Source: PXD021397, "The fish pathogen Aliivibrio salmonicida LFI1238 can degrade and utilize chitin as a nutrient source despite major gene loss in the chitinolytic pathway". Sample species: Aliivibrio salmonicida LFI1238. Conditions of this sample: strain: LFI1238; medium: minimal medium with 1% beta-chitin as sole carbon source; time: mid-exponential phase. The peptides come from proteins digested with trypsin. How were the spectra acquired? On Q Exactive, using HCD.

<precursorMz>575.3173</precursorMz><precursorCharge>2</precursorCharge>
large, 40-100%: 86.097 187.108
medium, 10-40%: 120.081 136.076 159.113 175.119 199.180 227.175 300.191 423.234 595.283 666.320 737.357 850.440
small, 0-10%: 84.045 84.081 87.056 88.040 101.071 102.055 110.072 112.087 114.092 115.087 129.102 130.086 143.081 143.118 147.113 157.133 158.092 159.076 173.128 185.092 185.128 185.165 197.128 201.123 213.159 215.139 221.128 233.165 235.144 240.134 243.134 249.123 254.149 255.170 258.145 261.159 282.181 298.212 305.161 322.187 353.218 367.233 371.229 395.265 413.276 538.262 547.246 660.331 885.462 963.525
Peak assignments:
m/z 175.119: y1 +R
m/z 322.187: y2 +F
m/z 423.234: y3 +T
m/z 538.262: y4 +D
m/z 595.283: y5 +G
m/z 666.320: y6 +A
m/z 737.357: y7 +A
m/z 850.440: y8 +L
m/z 963.525: y9 +I
m/z 187.108: b2 +SV
m/z 300.191: b3 +I
m/z 413.276: b4 +L
m/z 158.092: y1-NH3
m/z 305.161: y2-NH3
m/z 282.181: b3-H2O
m/z 395.265: b4-H2O
m/z 159.113: a2
m/z 115.087: internal-AA-CO
m/z 143.081: internal-AA
m/z 157.133: internal-LA-CO
m/z 185.128: internal-LA
m/z 185.165: internal-VI-CO
m/z 199.180: internal-IL-CO
m/z 213.159: internal-VI
m/z 221.128: internal-TF-CO
m/z 227.175: internal-IL
m/z 249.123: internal-TF
m/z 298.212: internal-ILA
m/z 86.097: imm(L/I)
m/z 88.040: imm(D)
m/z 112.087: imm(R-NH3)
m/z 120.081: imm(F)
Interpretation: SVILAAGDTFR
How sure: 99%
Bonds covered: 9 of 10; Protein: Signal recognition particle receptor FtsY (ftsY, B6ENV0); Organism: Aliivibrio salmonicida; Neutral mass: 1148.620 Da; Order taken from the database: S1-V2